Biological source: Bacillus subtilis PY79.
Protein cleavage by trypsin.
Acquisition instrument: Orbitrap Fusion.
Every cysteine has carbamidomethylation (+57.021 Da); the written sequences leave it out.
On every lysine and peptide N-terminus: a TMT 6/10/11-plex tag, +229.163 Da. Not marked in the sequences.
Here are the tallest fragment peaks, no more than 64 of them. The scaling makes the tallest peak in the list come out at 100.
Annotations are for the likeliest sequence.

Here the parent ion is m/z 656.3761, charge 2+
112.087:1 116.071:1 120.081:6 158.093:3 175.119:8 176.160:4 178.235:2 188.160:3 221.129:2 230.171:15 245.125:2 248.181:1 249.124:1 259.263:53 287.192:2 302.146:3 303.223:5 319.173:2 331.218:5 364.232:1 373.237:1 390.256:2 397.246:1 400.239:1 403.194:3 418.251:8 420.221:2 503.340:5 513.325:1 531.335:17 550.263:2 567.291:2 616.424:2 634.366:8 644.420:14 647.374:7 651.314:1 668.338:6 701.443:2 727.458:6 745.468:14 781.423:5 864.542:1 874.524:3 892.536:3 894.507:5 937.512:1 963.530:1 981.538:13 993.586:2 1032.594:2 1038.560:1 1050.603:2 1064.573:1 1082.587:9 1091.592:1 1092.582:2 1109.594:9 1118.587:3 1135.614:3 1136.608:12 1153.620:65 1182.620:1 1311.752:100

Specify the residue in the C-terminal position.
Arginine, i.e. R.

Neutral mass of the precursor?
1310.738 Da, the result of (m/z minus 1.00728) times 2.

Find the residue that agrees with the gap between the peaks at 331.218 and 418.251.
The peaks are 87.033 apart, matching serine (S) with residue mass 87.032.

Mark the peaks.
175.119,y1+ +R
319.173,y3+ +GS
420.221,y4+ +T
567.291,y5+ +F
668.338,y6+ +T
781.423,y7+ +I
894.507,y8+ +L
981.538,y9+ +S
331.218,b1+ +T
418.251,b2+ +S
531.335,b3+ +L
644.420,b4+ +I
745.468,b5+ +T
892.536,b6+ +F
993.586,b7+ +T
1050.603,b8+ +G
158.093,y1-NH3+
245.125,y2-NH3+
302.146,y3-NH3+
403.194,y4-NH3+
550.263,y5-NH3+
651.314,y6-NH3+
963.530,y9-H2O+
400.239,b2-H2O+
513.325,b3-H2O+
727.458,b5-H2O+
874.524,b6-H2O+
1032.594,b8-H2O+
303.223,a1+
390.256,a2+
503.340,a3+
616.424,a4+
864.542,a6+
647.374,parent-H2O++
1311.752,parent+
112.087,imm(R-NH3)
120.081,imm(F)
230.171,tag ion

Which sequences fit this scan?
1) TSLITFTGSR	99%